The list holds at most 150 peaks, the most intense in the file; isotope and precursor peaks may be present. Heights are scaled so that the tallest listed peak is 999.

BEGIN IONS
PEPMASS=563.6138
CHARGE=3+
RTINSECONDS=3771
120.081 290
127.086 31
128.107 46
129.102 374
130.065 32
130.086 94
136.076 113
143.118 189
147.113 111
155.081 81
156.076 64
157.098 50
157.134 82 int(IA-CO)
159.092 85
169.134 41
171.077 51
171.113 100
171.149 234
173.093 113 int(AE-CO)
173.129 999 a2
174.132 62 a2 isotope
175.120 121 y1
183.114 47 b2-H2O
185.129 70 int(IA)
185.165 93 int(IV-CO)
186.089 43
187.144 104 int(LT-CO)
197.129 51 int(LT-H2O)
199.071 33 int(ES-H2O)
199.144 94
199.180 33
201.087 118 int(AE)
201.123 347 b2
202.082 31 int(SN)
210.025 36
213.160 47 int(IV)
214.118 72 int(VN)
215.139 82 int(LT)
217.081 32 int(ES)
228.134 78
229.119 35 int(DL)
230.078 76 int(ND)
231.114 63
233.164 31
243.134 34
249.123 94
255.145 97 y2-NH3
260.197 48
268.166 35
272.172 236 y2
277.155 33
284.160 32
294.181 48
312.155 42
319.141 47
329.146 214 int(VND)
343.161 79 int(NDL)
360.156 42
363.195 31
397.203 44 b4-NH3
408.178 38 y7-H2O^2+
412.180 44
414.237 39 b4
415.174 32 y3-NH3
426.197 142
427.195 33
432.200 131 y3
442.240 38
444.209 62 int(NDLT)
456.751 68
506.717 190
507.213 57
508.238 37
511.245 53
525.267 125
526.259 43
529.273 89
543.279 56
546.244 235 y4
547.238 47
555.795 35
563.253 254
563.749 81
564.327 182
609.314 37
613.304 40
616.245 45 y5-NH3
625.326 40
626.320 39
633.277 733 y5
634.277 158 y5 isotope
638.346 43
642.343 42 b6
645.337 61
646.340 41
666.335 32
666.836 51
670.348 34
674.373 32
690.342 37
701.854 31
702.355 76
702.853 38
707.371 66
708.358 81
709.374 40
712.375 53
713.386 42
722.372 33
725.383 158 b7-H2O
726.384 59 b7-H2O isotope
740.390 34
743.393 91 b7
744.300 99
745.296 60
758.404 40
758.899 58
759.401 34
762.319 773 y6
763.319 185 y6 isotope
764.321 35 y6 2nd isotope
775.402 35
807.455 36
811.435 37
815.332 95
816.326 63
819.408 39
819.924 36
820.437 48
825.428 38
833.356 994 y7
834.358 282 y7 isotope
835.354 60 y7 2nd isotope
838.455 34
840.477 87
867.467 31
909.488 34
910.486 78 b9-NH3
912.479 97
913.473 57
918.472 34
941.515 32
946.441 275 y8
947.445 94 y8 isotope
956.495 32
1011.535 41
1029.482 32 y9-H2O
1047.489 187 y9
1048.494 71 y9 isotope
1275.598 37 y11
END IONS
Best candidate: SIVNDLTIAESNC[Carbamidomethyl]PR
Chance of being right: 0.99
Modifications: carbamidomethylation on C13 | Theoretical neutral mass: 1687.8199 Da | Backbone bonds with an ion: 11 of 14 | Protein match: Collagen alpha-3(VI) chain (COL6A3, P12111)

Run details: Biological source: Homo sapiens. Sample conditions: material: lung tissue; clinical group: lung adenocarcinoma tumor; method: nanoLC-MS/MS, Q Exactive Plus, data-dependent, label-free. Spectra were acquired by HCD fragmentation.